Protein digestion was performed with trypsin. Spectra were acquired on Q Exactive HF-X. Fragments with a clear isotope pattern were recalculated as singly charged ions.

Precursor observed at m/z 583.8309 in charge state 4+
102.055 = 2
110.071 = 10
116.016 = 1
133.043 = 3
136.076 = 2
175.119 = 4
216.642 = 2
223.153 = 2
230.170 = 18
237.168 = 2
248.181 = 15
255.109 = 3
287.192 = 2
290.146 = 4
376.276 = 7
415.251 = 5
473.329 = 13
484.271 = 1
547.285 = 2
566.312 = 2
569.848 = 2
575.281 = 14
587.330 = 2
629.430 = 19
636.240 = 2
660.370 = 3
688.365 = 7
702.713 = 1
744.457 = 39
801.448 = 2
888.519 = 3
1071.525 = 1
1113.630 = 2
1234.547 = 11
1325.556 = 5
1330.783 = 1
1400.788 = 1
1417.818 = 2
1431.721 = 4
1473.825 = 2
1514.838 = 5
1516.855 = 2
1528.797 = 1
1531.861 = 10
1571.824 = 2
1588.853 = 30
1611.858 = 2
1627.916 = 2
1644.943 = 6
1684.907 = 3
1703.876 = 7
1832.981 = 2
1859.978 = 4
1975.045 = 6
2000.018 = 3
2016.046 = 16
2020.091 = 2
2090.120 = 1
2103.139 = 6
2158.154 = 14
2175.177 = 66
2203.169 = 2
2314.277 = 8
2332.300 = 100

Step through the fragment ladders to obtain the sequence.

Precursor m/z 583.8309, charge 4+, neutral mass 2331.294 Da.

y series, read from the C-terminus, starting from water plus a proton (19.018):
y1 376.276: +357.258 = K(+229.16)
y2 473.329: +97.053 = P
y3 629.430: +156.101 = R
y4 744.457: +115.027 = D
y 1330.783: +586.326 = an unassigned stretch
y 1417.818: +87.035 = S
y 1531.861: +114.043 = N
y 1644.943: +113.082 = L/I
From the last y ion up to MH+: 687.36 = an unassigned stretch

The b series is read from the N-terminus and starts from a proton (1.007):
b1 287.192: +286.185 = G with the terminal +229.16
b2 415.251: +128.059 = Q
b3 575.281: +160.030 = C(+57.02)
b4 688.365: +113.084 = L/I
b5 801.448: +113.083 = L/I
b 1473.825: +672.377 = an unassigned stretch
b 1588.853: +115.028 = D
b 1703.876: +115.023 = D
b 1859.978: +156.102 = R
The last b ion falls 454.31 short of MH+ minus water, which corresponds to a mass that would fit K(+229.16) + P

Across the two ladders, b 1473.825 to the complement of y 1330.783: 471.30 = a mass that would fit K(+229.16) + N

From these steps alone: [+229.1629]-GQC[+57.0215]LLNS<471.30>DDRPK[+229.1629]. Read L as L or I.

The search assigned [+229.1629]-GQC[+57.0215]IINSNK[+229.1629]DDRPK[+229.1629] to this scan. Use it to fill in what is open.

Gap 471.30 -> NK[+229.1629] (471.301)
Its calculated mass is 2331.294 Da, and the precursor gives 2331.294.

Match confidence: 99%
Peak identities:
376.276	y1
473.329	y2
237.168	y2++
629.430	y3
744.457	y4
1330.783	y7
1417.818	y8
1531.861	y9
1644.943	y10
287.192	b1
415.251	b2
575.281	b3
688.365	b4
801.448	b5
1473.825	b9
1588.853	b10
1703.876	b11
1859.978	b12
1400.788	y8-NH3
1514.838	y9-NH3
1627.916	y10-NH3
1571.824	b10-NH3
547.285	a3
660.370	a4
2332.300	parent
133.043	immonium C(cam)
230.170	cleaved tag